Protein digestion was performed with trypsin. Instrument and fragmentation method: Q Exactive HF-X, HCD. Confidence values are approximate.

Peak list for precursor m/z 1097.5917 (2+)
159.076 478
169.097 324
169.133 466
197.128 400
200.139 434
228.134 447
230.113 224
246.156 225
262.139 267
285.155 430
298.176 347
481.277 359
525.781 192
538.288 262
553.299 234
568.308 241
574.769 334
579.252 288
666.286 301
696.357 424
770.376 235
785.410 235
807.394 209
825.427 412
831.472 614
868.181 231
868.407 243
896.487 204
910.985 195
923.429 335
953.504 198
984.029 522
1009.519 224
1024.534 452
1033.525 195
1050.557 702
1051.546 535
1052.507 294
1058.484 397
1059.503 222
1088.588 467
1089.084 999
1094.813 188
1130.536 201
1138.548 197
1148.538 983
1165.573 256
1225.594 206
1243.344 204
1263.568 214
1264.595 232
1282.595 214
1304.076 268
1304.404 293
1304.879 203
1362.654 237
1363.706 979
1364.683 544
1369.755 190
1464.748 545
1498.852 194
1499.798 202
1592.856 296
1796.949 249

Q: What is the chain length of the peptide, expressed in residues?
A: It contains 20 residues.

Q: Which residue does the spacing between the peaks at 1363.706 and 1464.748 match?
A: Gap of 101.042 observed, consistent with residue mass 101.048 for threonine (T).

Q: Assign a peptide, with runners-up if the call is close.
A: NIGLGFKTPKEAIEGTYIDK
Confidence: 99%
Alternatives: none close

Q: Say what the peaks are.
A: y2 at 262.139, y4 at 538.288, y6 at 696.357, y9 at 1009.519, y10 at 1138.548, y12 at 1363.706, y13 at 1464.748, y14 at 1592.856, y16 at 1796.949, y18 2+ at 984.029, b2 at 228.134, b3 at 285.155, b8 at 831.472, b19 2+ at 1024.534, y7-H2O at 807.394, a2 at 200.139, p-H2O 2+ at 1088.588, p-NH3 2+ at 1089.084

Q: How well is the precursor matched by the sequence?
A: Against the calculated m/z of 1097.5913, the error is +0.3 ppm.